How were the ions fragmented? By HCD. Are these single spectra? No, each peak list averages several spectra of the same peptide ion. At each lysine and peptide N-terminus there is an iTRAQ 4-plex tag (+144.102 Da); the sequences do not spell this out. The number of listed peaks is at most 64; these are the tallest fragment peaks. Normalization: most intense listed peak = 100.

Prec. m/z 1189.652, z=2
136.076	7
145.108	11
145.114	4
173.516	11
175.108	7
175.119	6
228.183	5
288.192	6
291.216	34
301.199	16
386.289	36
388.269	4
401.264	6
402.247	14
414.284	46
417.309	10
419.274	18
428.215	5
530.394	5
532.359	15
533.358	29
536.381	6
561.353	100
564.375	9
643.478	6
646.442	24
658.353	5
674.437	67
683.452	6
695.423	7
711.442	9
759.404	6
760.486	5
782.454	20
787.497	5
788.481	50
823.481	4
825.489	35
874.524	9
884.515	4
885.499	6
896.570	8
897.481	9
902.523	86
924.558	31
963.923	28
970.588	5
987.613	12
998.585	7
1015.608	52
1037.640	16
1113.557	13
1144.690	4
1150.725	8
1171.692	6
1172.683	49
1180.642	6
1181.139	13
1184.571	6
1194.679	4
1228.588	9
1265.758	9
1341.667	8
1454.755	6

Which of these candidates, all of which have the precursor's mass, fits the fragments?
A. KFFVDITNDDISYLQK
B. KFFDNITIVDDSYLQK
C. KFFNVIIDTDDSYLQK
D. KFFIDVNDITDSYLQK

C - KFFNVIIDTDDSYLQK. Matched b and y fragment ions: 8 for A, 9 for B, 18 for C and 9 for D.

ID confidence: firm, 99%
Identified fragments: 825.489 = b4, 291.216 = y1, 924.558 = b5, 782.454 = y5, 419.274 = y2, 1037.640 = b6, 532.359 = y3, 402.247 = y2-17, 1113.557 = y8, 1181.139 = precursor-17^2, 145.108 = intact tag, 417.309 = b1, 1228.588 = y9, 564.375 = b2, 897.481 = y6, 1265.758 = b8, 711.442 = b3, 1341.667 = y10, 1150.725 = b7, 896.570 = a5, 695.423 = y4, 136.076 = imm Y, 401.264 = y2-18, 683.452 = a3, 1454.755 = y11, 1180.642 = precursor-18^2, 536.381 = a2